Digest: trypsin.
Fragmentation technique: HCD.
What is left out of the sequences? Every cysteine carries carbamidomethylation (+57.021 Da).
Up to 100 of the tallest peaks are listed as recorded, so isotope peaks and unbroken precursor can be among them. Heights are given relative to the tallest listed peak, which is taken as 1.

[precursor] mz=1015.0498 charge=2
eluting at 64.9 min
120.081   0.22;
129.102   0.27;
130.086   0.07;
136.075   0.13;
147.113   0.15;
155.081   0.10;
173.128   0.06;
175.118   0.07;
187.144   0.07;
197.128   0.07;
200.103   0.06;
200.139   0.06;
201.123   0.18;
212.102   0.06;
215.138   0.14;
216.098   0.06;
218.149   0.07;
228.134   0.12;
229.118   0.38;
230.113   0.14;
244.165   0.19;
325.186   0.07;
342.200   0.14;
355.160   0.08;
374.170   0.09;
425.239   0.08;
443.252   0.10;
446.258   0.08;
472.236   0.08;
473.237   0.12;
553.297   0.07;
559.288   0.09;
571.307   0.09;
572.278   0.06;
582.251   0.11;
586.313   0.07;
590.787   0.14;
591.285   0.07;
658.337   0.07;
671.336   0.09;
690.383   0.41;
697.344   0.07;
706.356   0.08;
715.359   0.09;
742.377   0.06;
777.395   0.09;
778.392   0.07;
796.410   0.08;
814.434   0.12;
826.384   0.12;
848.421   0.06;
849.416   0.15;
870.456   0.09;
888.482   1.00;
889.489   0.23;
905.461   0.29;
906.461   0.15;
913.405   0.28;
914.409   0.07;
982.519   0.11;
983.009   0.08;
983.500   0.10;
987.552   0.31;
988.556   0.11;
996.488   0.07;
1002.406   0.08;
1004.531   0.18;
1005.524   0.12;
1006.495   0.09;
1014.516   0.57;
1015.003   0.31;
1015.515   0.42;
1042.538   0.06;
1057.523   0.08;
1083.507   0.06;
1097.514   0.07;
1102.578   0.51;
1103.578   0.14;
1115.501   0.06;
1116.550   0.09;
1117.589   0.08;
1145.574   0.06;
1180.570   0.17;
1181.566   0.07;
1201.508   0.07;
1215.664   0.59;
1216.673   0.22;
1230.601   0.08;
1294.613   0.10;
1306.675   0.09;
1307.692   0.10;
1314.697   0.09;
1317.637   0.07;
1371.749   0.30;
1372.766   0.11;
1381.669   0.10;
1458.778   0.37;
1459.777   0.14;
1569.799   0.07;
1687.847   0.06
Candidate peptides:
- VEITQSGVIDVPTPFEVAK: 0.99
Modifications: none
Formula: C92H149N21O30
Monoisotopic mass: 2028.0779 Da
Error: +3.5 ppm
Explained intensity: 54%
Backbone bonds with an ion: 14 of 18
Measured neutral mass: 2028.085 Da
Labelled peaks: 147.113 [y1]; 218.149 [y2]; 446.258 [y4]; 690.383 [y6]; 888.482 [y8]; 987.552 [y9]; 1102.578 [y10]; 1215.664 [y11]; 1371.749 [y13]; 1458.778 [y14]; 229.118 [b2]; 342.200 [b3]; 443.252 [b4]; 571.307 [b5]; 658.337 [b6]; 715.359 [b7]; 814.434 [b8]; 1042.538 [b10]; 129.102 [y1-18]; 130.086 [y1-17]; 200.139 [y2-18]; 870.456 [y8-18]; 1569.799 [y15-17]; 425.239 [b4-18]; 553.297 [b5-18]; 697.344 [b7-18]; 796.410 [b8-18]; 201.123 [a2]; 187.144 [int(IT-28)]; 197.128 [int(VP)]; 212.102 [int(TQ-18)]; 215.138 [int(IT)]; 216.098 [int(QS)]; 230.113 [int(TQ)]; 374.170 [int(PFE)]; 472.236 [int(EITQ)]; 473.237 [int(PFEV)]; 671.336 [int(PTPFEV)]; 120.081 [imm(F)]; 889.489 [y8+i]; 988.556 [y9+i]; 1103.578 [y10+i]; 1216.673 [y11+i]; 1459.777 [y14+i]